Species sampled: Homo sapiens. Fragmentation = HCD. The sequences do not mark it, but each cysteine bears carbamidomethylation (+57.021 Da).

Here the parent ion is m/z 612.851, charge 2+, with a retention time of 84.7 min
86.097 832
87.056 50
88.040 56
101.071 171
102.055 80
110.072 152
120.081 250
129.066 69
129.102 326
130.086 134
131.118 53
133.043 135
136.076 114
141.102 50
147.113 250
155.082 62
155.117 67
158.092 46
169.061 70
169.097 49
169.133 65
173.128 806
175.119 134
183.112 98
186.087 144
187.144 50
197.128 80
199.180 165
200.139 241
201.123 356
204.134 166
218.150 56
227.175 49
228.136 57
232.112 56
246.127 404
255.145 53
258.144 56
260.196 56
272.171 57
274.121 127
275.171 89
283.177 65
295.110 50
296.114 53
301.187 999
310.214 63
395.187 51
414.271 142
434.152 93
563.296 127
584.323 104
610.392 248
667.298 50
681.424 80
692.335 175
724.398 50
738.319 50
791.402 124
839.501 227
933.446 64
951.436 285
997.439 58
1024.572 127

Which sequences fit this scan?
1. SLGQGTAPVLPGK | confident

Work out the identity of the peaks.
{"y3": 301.187, "imm. L/I": 86.097, "a2": 173.128, "b2": 201.123, "y1-18": 129.102, "y1": 147.113, "y6": 610.392, "y9": 839.501, "imm. Q": 101.071, "y2": 204.134, "internal GQ": 186.087, "y4": 414.271, "y1-17": 130.086, "y11": 1024.572, "b2-18": 183.112, "internal PV": 197.128, "y7": 681.424, "internal PV-28": 169.133, "y3-18": 283.177, "internal PVL": 310.214, "internal PG": 155.082, "b3": 258.144, "internal AP-28": 141.102, "internal AP": 169.097, "internal GQ-28": 158.092}